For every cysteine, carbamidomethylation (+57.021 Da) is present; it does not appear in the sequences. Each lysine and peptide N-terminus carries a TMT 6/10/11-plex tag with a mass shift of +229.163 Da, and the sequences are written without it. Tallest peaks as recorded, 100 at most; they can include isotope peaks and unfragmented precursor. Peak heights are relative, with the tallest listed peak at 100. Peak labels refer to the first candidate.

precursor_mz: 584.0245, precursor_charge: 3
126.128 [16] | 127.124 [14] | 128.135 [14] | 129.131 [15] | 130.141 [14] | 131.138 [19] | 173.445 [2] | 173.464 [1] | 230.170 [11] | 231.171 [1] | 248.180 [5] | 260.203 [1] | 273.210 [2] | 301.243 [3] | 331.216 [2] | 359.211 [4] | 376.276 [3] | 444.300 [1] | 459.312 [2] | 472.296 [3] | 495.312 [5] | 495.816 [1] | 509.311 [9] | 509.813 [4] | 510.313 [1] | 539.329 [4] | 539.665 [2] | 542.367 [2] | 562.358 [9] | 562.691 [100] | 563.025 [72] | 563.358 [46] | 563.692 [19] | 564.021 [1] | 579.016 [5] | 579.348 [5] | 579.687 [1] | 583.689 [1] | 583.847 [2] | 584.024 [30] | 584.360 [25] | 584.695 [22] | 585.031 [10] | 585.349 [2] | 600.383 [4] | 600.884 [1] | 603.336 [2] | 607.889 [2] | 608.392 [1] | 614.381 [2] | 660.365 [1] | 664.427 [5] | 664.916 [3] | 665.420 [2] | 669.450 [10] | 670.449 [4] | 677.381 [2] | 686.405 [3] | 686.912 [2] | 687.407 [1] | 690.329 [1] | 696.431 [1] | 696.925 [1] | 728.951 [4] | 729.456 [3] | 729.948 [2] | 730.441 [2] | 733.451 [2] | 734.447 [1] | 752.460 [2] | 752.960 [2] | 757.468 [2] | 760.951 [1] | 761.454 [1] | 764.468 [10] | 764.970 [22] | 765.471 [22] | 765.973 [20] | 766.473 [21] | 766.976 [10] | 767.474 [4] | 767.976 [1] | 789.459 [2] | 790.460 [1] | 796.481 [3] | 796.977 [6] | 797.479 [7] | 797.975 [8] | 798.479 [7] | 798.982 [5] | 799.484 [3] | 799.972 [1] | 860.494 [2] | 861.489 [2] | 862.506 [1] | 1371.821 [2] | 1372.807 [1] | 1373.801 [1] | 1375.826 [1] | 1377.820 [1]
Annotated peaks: 126.128 reporter ion | 127.124 reporter ion | 128.135 reporter ion | 129.131 reporter ion | 130.141 reporter ion | 131.138 reporter ion | 230.170 intact tag | 231.171 intact tag isotope | 331.216 a_1+ | 359.211 b_1+ | 376.276 y_1+ | 444.300 a_2+ | 459.312 y_2-CH4SO+ | 472.296 b_2+ | 509.311 b_5++ | 509.813 b_5++ isotope | 510.313 b_5++ 2nd isotope | 562.691 parent-CH4SO+++ | 563.025 parent-CH4SO+++ isotope | 563.358 parent-CH4SO+++ 2nd isotope | 563.692 parent-CH4SO+++ 3rd isotope | 584.024 parent+++ | 584.360 parent+++ isotope | 584.695 parent+++ 2nd isotope | 585.031 parent+++ 3rd isotope | 603.336 b_3+ | 614.381 b_7++ | 660.365 b_4+ | 664.427 y_8-CH4SO++ | 669.450 y_4-CH4SO+ | 670.449 y_4-CH4SO+ isotope | 696.431 y_8++ | 733.451 y_4+
Call: ELMGKPLM(+15.99)K
Confidence in the match: 0.90
Mods: oxidation on M8; Precursor error: +0.9 ppm; Share of listed intensity explained: 64%; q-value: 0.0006; Precursor neutral mass: 1749.052 Da; Residues the ladder does not order: P6-L7

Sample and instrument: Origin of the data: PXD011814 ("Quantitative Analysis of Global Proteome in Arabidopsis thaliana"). Sample species: Arabidopsis thaliana. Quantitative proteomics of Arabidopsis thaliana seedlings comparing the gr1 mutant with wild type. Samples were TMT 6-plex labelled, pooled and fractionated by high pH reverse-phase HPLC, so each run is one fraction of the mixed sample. Experimental condition: material: seedling. The enzyme used for digestion was trypsin. Fragmentation: HCD; instrument: Q Exactive.